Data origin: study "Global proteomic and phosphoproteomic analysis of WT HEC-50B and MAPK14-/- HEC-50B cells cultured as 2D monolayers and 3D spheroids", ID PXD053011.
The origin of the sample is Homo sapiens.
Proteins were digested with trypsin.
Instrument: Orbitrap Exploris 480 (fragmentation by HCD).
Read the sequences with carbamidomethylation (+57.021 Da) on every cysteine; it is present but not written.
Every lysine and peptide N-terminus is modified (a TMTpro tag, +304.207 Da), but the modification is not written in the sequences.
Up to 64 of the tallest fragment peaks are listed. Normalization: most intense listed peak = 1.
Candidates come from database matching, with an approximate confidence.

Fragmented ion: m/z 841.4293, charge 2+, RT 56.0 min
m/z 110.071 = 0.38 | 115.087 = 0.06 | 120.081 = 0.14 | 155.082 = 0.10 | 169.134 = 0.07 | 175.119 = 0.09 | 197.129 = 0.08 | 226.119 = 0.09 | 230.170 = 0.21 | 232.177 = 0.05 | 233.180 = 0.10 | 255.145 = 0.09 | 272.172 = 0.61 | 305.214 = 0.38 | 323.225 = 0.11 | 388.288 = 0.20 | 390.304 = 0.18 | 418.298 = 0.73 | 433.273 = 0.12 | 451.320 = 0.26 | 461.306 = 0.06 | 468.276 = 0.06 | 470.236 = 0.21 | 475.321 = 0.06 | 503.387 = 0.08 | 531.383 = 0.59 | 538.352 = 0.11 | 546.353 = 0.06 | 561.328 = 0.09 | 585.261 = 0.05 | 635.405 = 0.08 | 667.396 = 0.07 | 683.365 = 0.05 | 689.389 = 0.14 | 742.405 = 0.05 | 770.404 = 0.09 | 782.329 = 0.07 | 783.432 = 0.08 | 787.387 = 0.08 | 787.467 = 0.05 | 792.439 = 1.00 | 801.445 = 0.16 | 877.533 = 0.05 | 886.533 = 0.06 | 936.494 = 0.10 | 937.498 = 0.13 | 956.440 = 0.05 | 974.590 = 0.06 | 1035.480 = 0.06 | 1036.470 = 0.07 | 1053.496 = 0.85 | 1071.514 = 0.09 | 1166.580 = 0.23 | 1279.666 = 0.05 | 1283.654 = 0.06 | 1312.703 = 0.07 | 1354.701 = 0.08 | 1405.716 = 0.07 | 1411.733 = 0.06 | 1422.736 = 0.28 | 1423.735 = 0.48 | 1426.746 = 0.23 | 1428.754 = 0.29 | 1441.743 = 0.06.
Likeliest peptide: LIPGSNLDS(ph)EPR
Confidence: 0.99
Not ruled out: none in contention
Mods: phosphorylation on S9; Explained intensity: 50%; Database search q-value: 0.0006; Protein: Protein GOLM2 (GOLM2, Q6P4E1); Species: Homo sapiens; Neutral mass: 1680.844 Da
What each peak is: 155.082 [internal-PG]; 175.119 [y1]; 255.145 [y2-NH3]; 272.172 [y2]; 305.214 [tag ion]; 390.304 [a1]; 418.298 [b1]; 470.236 [y4-H3PO4]; 503.387 [a2]; 531.383 [b2]; 585.261 [y5-H3PO4]; 792.439 [p-H3PO4 2+]; 886.533 [b6]; 956.440 [y9-H3PO4]; 1053.496 [y10-H3PO4]; 1166.580 [y11-H3PO4]; 1312.703 [b10-H3PO4]